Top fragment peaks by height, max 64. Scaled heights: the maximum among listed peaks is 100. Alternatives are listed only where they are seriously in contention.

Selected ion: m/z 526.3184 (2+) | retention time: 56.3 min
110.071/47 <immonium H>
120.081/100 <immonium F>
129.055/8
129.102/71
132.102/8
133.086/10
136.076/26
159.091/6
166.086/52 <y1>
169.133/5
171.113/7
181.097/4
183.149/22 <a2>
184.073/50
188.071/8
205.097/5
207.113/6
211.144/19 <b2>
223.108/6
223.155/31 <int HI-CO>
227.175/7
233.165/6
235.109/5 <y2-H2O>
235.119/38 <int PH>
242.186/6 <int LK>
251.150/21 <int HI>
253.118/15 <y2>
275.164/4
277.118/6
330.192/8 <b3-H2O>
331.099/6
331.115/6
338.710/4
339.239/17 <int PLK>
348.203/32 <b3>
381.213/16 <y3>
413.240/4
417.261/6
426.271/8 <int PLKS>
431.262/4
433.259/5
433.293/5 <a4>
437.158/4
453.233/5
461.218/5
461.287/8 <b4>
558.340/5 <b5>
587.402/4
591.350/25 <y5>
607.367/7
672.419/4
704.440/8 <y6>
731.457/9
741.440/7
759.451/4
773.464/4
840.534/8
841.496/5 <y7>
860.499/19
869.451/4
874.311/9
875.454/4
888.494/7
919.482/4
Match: LPHIPLKSF
Estimated probability: 0.99
Molecular formula: C52H82N12O11
Calculated monoisotopic mass: 1050.6226 Da
Cleavages seen: 7 of 8
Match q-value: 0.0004
Source protein: Flavin-containing monooxygenase 2 (FMO2, Q99518)
Residues the ladder does not order: L1-P2
Probably co-isolated: FIRVVGSEF (2+), giving b3 417.261, b6 672.419, b7 759.451, b8 888.494

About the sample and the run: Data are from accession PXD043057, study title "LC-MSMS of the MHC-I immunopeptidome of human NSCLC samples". Sample origin: Homo sapiens. Digestion protocol: none (no protease). Acquisition instrument: orbitrap.